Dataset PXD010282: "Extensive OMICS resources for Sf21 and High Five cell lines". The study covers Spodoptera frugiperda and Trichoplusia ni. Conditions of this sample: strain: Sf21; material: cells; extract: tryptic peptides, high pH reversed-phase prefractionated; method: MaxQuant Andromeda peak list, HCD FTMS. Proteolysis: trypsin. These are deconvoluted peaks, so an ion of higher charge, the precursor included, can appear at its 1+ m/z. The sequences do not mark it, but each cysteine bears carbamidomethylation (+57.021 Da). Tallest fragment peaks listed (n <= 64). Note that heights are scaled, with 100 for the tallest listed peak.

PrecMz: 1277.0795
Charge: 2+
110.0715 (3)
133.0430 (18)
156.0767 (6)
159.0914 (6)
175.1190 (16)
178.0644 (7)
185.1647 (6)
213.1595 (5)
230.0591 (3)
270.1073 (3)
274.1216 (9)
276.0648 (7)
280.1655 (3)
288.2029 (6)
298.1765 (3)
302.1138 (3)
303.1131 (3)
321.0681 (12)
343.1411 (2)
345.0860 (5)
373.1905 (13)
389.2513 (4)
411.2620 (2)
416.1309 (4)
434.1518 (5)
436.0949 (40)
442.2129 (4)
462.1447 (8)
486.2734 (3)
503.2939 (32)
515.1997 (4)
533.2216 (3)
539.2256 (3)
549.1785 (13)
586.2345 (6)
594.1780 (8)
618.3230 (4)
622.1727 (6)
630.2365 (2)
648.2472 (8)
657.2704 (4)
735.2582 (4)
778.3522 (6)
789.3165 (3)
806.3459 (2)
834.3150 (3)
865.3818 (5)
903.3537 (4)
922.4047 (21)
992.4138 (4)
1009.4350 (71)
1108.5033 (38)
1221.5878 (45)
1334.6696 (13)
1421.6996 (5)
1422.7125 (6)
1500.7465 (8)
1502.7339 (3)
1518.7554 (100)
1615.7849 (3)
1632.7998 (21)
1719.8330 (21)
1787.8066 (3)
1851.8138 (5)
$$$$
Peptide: VLCCDWSNPSLLVSGSCDNTLR
Estimated confidence: secure
Mods: only the fixed ones; Formula: C105H169N31O37S3; Share of listed intensity explained: 87%; Cleavages seen: 20 of 21
Annotation:
- imm. C(cam), 133.0430
- imm. W, 159.0914
- y1, 175.1190
- a2, 185.1647
- b2, 213.1595
- internal LC, 274.1216
- internal CD, 276.0648
- internal PSL-H2O, 280.1655
- y2, 288.2029
- internal PSL, 298.1765
- internal DW, 302.1138
- internal CC, 321.0681
- b3, 373.1905
- y3, 389.2513
- internal PSLL, 411.2620
- internal LCC, 434.1518
- internal CCD, 436.0949
- internal CDW, 462.1447
- y4, 503.2939
- b4, 533.2216
- internal LCCD, 549.1785
- y5, 618.3230
- internal CCDW, 622.1727
- b5-H2O, 630.2365
- b5, 648.2472
- y6, 778.3522
- y7, 865.3818
- b7-H2O, 903.3537
- y8, 922.4047
- y9-NH3, 992.4138
- y9, 1009.4350
- y10, 1108.5033
- y11, 1221.5878
- y12, 1334.6696
- y13, 1421.6996
- y13 M+1, 1422.7125
- y14-H2O, 1500.7465
- y14, 1518.7554
- y15-NH3, 1615.7849
- y15, 1632.7998
- y16, 1719.8330